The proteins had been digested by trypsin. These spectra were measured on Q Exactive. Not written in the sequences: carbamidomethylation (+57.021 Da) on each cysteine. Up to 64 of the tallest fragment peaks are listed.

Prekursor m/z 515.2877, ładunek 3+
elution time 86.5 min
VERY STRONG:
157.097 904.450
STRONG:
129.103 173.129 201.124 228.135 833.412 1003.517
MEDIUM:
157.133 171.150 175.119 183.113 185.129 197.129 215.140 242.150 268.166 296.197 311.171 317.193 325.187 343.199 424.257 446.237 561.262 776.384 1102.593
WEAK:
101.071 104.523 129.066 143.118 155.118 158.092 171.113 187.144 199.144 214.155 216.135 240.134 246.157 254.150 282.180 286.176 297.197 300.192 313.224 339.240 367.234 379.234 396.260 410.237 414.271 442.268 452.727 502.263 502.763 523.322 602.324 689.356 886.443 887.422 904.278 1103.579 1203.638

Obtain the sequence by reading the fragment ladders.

The precursor ion at m/z 515.2877 carries charge 3+, so its neutral mass is 1542.841 Da.

y ions in order from the C-terminus, measured from water plus a proton (19.018):
y1 175.119: +156.101 = R
y2 246.157: +71.038 = A
y3 317.193: +71.036 = A
y4 446.237: +129.044 = E
y5 561.262: +115.025 = D
y6 689.356: +128.094 = K
y7 776.384: +87.028 = S
y8 833.412: +57.028 = G
y9 904.450: +71.038 = A
y10 1003.517: +99.067 = V
y11 1102.593: +99.076 = V
y12 1203.638: +101.045 = T
Step from the last y ion to MH+: 340.21 = unidentified residues

We read the b series from the N-terminus, starting from a proton (1.007):
b ion 157.097: +156.090 = maybe R, or G + V; order not shown
b ion 228.135: +71.038 = A
b ion 442.268: +214.133 = maybe L/I + T; order not shown

b 228.135 plus y 1203.638 differs from the neutral mass plus two protons by 113.08 = L/I

Together the steps give <gap 156.090>ALTVVAGSKDEAAR, with each open stretch written as its mass. Mass does not tell L from I, so L stands for either.

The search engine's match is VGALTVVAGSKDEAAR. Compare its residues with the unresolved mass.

156.090: VG, 156.090 by calculation
Total: 1542.837 Da calculated, 1542.841 Da from the precursor.

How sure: 99%
Marked peaks:
y1	175.119
y2	246.157
y3	317.193
y4	446.237
y5	561.262
y6	689.356
y7	776.384
y8	833.412
y9	904.450
y9++	452.727
y10	1003.517
y10++	502.263
y11	1102.593
y12	1203.638
y12++	602.324
b2	157.097
b3	228.135
b5	442.268
y1-NH3	158.092
y9-H2O	886.443
y9-NH3	887.422
b5-H2O	424.257
b6-H2O	523.322
a2	129.103
a5	414.271
internal-GA-CO	101.071
internal-GA	129.066
internal-VA-CO	143.118
internal-AL-CO	157.133
internal-VA	171.113
internal-VV-CO	171.150
internal-TV-CO	173.129
internal-TV-H2O	183.113
internal-AL	185.129
internal-LT-CO	187.144
internal-LT-H2O	197.129
internal-VV	199.144
internal-TV	201.124
internal-LT	215.140
internal-SK	216.135
internal-GAL	242.150
internal-ALT-H2O	268.166
internal-TVV-H2O	282.180
internal-ALT	286.176
internal-TVV	300.192
internal-GALT	343.199
y10++ isotope	502.763